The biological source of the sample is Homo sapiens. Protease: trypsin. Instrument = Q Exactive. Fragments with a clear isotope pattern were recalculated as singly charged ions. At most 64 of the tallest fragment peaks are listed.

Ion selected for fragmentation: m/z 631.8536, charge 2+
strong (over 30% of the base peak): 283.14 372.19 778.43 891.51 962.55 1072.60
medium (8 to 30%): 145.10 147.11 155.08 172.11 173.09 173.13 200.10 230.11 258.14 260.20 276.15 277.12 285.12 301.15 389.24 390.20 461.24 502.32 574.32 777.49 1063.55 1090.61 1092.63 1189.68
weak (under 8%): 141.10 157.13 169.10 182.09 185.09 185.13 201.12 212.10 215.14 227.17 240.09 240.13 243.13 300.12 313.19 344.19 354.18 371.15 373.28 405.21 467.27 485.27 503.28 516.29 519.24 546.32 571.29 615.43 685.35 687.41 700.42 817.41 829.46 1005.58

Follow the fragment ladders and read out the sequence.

The precursor at m/z 631.8536, charge 2+, has a neutral mass of 1261.693 Da.

y ladder as read from the C-terminus, with water plus a proton (19.018) as the base:
y1 147.11: +128.09 = K
y2 276.15: +129.04 = E
y3 389.24: +113.09 = L/I
y4 502.32: +113.08 = L/I
y6 778.43: +276.11 = possibly E + F (order not shown)
y7 891.51: +113.08 = L/I
y8 962.55: +71.04 = A
y9 1090.61: +128.06 = Q
From the end of the y ladder to the whole peptide (MH+): 172.09 = possibly A + T (order not shown)

Reading from the N-terminal end, the b series starts at a proton (1.007):
b2 173.09: +172.08 = possibly A + T (order not shown)
b3 301.15: +128.06 = Q
b4 372.19: +71.04 = A
b5 485.27: +113.08 = L/I

The steps fix [172.08 Da]QAL[276.11 Da]LLEK, where a mass stands for residues that they leave open. L is written for L/I.

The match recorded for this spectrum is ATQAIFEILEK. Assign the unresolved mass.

172.08 = AT (calculated 172.085)
276.11 = FE (calculated 276.111)
Whole peptide: calculated 1261.692 Da, measured 1261.693.

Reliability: 99%
Marked peaks: 145.10 is a2, 147.11 is y1, 155.08 is b2-H2O, 157.13 is AI-CO internal, 172.11 is QA-CO internal, 173.09 is b2, 185.13 is AI internal, 200.10 is QA internal, 212.10 is TQ-H2O internal, 215.14 is EI-CO internal, 227.17 is IL internal, 230.11 is TQ internal, 243.13 is EI internal, 258.14 is y2-H2O, 276.15 is y2, 277.12 is FE internal, 283.14 is b3-H2O, 301.15 is b3, 313.19 is QAI internal, 344.19 is a4, 354.18 is b4-H2O, 372.19 is b4, 389.24 is y3, 390.20 is IFE internal, 461.24 is AIFE internal, 485.27 is b5, 502.32 is y4, 503.28 is IFEI internal, 778.43 is y6, 891.51 is y7, 962.55 is y8, 1072.60 is y9-H2O, 1090.61 is y9